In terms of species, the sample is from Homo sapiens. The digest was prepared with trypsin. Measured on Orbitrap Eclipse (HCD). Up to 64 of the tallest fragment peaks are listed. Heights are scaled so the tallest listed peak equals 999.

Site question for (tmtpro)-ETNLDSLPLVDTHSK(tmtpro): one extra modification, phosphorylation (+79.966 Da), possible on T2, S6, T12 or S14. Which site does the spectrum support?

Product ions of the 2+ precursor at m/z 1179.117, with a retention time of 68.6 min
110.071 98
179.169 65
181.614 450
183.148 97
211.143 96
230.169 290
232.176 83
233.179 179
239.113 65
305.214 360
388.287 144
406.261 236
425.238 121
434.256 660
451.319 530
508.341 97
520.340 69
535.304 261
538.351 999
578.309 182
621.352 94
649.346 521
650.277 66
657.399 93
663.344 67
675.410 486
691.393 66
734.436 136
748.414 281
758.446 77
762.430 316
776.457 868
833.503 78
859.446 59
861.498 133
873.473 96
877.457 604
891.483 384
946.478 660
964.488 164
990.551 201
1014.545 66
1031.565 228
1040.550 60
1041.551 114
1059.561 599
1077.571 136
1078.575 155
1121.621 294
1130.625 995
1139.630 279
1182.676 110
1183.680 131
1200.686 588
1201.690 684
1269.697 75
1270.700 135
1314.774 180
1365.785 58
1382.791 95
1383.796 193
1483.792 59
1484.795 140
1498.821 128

The modification is placed on S6, which gives (tmtpro)-ETNLDS(ph)LPLVDTHSK(tmtpro). Putting the modification on S6 matches b3 at 649.346, b4 at 762.430 and b5 at 877.457; putting it on T2 does not. The modification must be on S6, not on T12, to fit y4 at 776.457, y5 at 891.483 and y8 at 1200.686. y2 at 538.351, y4 at 776.457 and y8 at 1200.686 can be explained by S6 but not by S14.

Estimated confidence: 99%
Peak assignments:
ion	m/z
imm(H)	110.07
int. LP-CO	183.15
int. LP	211.14
int. TH	239.11
tag ion	305.21
a1	406.26
int. PLVD	425.24
b1	434.26
y1	451.32
y2-H2O	520.34
b2	535.30
y2	538.35
a3	621.35
b3	649.35
y3-H2O	657.40
int. PLVDTH	663.34
y3	675.41
a4	734.44
y4-H2O	758.45
b4	762.43
y4	776.46
b5-H2O	859.45
y5-H2O	873.47
b5	877.46
y5	891.48
b6-H3PO4	946.48
y6	990.55
b7-H3PO4	1059.56
y8-H2O	1182.68
y8-H2O iso1	1183.68
y8	1200.69
y8 iso1	1201.69
b9-H3PO4	1269.70
y10-H3PO4	1382.79
b11-H3PO4	1483.79